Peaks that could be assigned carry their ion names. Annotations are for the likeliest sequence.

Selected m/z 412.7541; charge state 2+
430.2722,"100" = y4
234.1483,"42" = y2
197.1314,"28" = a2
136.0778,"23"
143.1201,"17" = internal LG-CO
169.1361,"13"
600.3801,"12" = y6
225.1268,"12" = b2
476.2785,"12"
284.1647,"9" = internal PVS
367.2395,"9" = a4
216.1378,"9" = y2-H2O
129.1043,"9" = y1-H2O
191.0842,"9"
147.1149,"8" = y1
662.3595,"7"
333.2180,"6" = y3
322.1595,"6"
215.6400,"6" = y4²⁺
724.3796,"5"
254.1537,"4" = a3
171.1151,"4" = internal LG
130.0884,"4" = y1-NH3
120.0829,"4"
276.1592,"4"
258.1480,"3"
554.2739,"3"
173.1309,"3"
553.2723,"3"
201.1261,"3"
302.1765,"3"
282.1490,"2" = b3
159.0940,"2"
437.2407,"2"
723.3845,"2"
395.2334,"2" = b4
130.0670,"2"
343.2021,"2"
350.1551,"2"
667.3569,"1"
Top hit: (pyro)-ELGLPVSK, 75%
Neutral mass: 823.494 Da

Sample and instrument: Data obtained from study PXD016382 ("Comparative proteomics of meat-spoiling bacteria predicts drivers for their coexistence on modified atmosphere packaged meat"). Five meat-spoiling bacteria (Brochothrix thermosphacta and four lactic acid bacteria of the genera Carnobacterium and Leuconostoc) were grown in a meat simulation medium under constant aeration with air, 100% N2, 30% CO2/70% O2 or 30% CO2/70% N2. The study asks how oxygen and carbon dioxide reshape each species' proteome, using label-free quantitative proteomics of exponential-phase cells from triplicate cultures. Proteolysis: trypsin. The measurements used Q Exactive HF-X as the mass spectrometer and HCD for fragmentation.